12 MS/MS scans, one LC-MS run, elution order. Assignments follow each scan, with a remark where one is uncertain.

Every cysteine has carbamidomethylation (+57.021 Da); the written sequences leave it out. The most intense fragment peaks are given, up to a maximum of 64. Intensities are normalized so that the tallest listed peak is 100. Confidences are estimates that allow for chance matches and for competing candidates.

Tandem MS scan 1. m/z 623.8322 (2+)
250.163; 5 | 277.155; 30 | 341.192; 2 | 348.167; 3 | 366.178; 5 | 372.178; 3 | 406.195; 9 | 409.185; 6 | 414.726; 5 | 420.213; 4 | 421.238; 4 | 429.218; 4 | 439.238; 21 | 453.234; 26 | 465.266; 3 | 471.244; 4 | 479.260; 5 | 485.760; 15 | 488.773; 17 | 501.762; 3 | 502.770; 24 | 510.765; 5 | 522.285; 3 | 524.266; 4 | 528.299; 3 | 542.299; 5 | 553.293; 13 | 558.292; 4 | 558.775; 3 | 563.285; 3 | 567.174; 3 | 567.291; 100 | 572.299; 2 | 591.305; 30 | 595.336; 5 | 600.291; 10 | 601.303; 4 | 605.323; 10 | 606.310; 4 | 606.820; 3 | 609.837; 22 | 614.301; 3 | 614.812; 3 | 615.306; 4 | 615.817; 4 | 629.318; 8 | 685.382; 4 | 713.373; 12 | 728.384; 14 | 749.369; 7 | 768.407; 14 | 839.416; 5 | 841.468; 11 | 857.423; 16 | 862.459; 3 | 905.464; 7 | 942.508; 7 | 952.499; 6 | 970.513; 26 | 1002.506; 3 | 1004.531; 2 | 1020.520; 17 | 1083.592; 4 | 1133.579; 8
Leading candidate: not identified
Measured neutral mass: 1245.650 Da

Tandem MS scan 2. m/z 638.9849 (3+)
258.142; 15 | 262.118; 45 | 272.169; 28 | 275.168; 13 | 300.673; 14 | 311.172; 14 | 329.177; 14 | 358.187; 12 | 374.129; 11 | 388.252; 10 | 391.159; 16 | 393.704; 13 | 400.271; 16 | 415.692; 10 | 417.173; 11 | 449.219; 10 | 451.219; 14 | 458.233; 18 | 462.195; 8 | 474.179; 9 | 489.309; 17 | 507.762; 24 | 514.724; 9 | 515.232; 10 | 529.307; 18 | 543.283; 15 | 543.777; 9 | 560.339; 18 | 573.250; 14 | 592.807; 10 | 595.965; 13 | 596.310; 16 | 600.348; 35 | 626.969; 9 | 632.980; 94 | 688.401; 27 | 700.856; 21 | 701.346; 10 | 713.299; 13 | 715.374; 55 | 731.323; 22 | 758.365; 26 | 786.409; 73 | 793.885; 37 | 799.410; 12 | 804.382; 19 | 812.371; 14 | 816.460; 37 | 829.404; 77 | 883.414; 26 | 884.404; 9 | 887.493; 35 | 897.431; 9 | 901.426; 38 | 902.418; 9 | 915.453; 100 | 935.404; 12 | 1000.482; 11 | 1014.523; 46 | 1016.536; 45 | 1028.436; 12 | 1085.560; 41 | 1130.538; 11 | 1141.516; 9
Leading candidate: not identified
Measured neutral mass: 1913.933 Da
Seems to contain ions of: FNEAQQATIQK (2+), giving b2 = 262.118; b3 = 391.159; b4 = 462.195; y5 = 560.339; y6 = 688.401; y7 = 816.460; y8 = 887.493; y9 = 1016.536

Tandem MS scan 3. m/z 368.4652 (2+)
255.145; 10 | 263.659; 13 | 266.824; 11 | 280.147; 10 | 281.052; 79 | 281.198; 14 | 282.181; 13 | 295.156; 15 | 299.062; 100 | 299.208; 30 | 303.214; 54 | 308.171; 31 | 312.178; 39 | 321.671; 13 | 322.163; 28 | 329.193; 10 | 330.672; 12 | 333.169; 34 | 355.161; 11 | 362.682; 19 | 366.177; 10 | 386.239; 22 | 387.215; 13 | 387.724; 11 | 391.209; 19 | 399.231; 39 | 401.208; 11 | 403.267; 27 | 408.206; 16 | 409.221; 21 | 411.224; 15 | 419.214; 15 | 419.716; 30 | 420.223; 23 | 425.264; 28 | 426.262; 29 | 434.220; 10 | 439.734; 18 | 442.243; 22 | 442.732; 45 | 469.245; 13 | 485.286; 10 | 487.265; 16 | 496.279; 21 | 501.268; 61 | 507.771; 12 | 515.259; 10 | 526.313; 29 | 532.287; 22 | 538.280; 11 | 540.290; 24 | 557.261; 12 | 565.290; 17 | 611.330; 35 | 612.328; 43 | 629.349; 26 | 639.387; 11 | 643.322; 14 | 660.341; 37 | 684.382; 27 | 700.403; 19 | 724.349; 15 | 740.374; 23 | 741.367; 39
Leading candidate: no peptide assigned
Measured neutral mass: 734.916 Da
Seems to contain ions of: KGLSQDPEADLHR (4+), giving b3 = 299.208; y2 = 312.178; b4 = 386.239; y3 = 425.264; y4 = 540.290; y5 = 611.330

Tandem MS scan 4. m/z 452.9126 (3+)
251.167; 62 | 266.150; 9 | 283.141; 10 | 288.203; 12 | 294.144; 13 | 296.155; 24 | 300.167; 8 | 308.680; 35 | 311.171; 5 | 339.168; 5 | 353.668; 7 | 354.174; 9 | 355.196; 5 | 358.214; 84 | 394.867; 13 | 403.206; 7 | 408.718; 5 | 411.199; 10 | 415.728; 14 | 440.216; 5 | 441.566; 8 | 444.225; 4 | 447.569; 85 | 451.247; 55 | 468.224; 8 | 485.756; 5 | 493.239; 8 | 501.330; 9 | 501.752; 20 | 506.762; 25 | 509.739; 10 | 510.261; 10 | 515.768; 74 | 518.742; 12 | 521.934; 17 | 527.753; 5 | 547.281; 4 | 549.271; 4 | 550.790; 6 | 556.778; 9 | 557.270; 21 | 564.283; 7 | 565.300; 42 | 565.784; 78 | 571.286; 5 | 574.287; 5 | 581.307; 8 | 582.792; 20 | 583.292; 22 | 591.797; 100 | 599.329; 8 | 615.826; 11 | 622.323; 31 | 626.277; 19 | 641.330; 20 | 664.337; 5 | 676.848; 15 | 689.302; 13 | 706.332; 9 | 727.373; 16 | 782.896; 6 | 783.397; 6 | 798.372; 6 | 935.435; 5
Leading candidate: LLQGEERNELR, good
Mass error: +0.2 ppm | Share of listed intensity explained: 18% | Measured neutral mass: 1355.716 Da | Stretches of unproven order: G4-E5, E6-R7, N8-E9, L10-R11
Peak identities: y4++ = 266.150; y2 = 288.203; y6++ = 408.718; y8-NH3++ = 493.239; y8++ = 501.752; y9-H2O++ = 556.778; y9-NH3++ = 557.270; y9++ = 565.784; b10-NH3++ = 583.292; y10++ = 622.323

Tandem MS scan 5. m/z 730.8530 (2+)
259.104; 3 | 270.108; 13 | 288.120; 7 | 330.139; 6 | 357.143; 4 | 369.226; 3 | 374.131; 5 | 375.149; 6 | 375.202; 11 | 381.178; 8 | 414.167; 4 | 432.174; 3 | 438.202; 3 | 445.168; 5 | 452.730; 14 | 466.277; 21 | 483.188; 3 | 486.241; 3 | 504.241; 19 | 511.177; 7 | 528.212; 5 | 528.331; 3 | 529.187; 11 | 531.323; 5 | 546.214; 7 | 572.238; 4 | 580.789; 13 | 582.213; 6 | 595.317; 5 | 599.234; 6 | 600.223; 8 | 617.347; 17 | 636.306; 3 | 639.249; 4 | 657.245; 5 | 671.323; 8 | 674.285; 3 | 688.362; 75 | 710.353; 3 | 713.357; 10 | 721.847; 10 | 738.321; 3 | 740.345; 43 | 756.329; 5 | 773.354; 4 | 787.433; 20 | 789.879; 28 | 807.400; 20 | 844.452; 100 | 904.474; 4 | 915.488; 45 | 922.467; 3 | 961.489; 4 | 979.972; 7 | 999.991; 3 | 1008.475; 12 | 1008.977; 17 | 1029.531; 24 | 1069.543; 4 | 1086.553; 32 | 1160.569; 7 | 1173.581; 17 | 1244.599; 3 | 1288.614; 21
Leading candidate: no peptide assigned
Measured neutral mass: 1459.691 Da

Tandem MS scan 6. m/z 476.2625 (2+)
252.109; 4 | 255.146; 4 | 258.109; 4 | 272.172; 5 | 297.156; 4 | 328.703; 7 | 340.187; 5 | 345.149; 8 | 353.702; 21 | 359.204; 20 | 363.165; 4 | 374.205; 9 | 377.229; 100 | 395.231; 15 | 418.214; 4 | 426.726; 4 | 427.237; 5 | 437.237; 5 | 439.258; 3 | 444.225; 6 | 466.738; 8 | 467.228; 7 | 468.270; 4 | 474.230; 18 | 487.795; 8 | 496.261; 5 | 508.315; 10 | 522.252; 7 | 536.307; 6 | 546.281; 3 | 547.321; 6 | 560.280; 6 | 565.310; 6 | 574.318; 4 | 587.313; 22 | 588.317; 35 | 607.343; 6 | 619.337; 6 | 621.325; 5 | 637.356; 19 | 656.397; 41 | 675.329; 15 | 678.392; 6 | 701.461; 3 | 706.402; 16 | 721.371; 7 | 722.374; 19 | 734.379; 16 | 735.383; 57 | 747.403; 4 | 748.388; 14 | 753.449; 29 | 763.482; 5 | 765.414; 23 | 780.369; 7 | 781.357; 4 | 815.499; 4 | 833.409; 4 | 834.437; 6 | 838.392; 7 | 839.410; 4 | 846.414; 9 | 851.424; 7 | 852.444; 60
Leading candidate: VSQEIFTK, good
Mass error: +3.3 ppm | Share of listed intensity explained: 22% | Measured neutral mass: 950.510 Da | Stretches of unproven order: F6-K8
Peak identities: b3-H2O = 297.156; y6-H2O++ = 374.205; y3 = 395.231; y7-NH3++ = 418.214; y7++ = 426.726; y4 = 508.315; y5-H2O = 619.337; y5 = 637.356; y6-H2O = 747.403; y6-NH3 = 748.388; y6 = 765.414; y7-H2O = 834.437; y7 = 852.444

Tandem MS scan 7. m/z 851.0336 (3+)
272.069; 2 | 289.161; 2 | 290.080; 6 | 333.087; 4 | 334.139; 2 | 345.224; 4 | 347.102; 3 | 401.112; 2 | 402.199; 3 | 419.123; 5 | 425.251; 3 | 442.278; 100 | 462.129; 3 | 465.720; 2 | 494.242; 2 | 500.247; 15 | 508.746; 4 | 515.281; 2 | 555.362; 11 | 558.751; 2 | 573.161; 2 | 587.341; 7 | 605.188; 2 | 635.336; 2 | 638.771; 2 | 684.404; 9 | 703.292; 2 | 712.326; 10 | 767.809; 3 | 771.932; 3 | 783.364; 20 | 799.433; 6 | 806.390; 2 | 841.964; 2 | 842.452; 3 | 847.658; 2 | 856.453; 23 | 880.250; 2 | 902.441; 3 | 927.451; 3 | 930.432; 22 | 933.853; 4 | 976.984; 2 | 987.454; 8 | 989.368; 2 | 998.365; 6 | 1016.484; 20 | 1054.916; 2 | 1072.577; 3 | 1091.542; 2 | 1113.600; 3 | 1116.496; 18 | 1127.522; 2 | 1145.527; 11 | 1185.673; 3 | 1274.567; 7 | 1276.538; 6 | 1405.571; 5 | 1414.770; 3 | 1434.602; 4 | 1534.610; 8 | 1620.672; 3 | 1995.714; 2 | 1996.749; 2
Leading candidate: unknown
Measured neutral mass: 2550.079 Da

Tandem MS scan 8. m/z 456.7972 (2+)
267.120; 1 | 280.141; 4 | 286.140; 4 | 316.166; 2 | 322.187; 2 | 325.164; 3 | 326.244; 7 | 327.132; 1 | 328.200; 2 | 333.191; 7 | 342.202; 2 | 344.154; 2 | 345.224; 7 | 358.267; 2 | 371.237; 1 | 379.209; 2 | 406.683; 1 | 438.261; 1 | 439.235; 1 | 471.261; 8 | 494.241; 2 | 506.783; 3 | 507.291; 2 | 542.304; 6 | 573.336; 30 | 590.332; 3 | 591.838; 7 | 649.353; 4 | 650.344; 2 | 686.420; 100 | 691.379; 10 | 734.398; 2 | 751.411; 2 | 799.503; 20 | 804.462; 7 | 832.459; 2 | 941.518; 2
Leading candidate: LLLDLGLR, good
Mass error: -0.6 ppm | Share of listed intensity explained: 61% | Measured neutral mass: 911.580 Da | Stretches of unproven order: D4-L5, G6-R8
Peak identities: y3-NH3 = 328.200; internal-LLD = 342.202; y3 = 345.224; y5 = 573.336; y6 = 686.420; y7 = 799.503
Further peaks fit a co-eluting peptide: ADVAAHITGTVWK (3+), giving b3 = 286.140; y2 = 333.191; y5 = 590.332; y6 = 691.379; y7 = 804.462; y8 = 941.518

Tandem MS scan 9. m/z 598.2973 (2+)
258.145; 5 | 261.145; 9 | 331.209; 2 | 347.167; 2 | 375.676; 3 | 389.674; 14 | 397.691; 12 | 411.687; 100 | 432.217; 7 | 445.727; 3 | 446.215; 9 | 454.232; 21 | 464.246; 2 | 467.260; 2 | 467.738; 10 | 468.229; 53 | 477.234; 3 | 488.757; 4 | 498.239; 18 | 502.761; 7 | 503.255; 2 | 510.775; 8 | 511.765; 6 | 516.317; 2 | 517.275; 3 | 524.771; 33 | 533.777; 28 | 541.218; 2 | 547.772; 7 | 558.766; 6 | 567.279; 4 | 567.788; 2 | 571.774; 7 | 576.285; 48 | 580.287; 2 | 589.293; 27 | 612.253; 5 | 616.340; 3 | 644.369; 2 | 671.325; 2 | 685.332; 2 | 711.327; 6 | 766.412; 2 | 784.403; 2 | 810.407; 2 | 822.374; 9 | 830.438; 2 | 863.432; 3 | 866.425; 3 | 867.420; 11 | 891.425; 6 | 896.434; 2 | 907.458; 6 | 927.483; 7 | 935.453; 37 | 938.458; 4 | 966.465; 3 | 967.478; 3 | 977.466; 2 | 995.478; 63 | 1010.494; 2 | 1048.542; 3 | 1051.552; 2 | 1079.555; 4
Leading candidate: no confident match
Measured neutral mass: 1194.580 Da

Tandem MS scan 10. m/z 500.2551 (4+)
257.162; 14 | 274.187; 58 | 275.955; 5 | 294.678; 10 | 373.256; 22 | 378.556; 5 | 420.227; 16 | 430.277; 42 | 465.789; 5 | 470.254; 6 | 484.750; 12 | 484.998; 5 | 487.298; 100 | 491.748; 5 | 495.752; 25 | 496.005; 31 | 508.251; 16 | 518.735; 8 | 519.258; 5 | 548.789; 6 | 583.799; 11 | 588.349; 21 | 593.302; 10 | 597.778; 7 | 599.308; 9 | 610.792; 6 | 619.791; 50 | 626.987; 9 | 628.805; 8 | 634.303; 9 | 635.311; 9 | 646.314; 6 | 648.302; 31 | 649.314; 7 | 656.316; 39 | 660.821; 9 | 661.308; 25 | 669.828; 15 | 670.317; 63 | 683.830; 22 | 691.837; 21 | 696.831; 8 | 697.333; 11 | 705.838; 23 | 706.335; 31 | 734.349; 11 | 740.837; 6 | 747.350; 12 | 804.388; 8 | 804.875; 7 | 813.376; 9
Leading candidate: no reliable match
Measured neutral mass: 1996.991 Da

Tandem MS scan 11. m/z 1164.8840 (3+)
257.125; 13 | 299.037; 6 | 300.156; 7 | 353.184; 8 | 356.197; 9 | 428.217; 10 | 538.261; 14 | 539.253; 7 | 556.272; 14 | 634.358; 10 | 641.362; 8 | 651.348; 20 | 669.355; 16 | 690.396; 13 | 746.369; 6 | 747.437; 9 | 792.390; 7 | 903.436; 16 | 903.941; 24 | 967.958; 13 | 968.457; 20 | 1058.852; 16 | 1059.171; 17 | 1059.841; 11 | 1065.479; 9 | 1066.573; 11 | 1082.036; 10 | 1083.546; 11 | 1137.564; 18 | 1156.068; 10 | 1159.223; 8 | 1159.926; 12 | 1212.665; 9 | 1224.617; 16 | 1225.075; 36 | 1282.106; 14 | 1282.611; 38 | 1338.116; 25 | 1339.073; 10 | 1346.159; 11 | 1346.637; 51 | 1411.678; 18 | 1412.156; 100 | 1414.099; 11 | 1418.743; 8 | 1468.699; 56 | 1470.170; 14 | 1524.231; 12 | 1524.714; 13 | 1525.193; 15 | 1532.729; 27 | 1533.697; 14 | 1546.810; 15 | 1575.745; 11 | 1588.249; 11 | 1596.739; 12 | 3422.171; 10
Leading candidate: none found
Measured neutral mass: 3491.630 Da

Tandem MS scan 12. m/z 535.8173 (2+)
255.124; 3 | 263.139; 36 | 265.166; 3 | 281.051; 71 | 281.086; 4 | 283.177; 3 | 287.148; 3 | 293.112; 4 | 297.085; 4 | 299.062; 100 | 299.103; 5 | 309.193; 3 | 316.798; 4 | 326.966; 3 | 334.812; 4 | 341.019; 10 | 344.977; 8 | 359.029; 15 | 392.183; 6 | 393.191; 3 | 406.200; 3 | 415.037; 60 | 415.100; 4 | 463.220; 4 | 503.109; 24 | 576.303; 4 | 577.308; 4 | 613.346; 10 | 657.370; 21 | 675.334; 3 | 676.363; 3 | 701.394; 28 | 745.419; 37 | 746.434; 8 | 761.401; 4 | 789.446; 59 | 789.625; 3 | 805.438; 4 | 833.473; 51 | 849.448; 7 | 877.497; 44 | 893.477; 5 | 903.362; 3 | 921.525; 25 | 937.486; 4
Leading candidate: unknown
Measured neutral mass: 1069.620 Da

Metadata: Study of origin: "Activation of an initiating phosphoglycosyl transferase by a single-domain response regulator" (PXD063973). The material is from Myxococcus xanthus DK 1622. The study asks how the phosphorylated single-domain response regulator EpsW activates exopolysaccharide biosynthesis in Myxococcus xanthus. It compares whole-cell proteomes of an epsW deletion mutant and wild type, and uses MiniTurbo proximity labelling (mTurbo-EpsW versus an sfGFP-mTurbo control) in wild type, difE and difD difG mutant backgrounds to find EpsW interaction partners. Recorded for this sample: strain: DK1622 background; material: cells. Cleavage enzyme: trypsin. Fragment spectra were generated by HCD and measured on Orbitrap Exploris 480.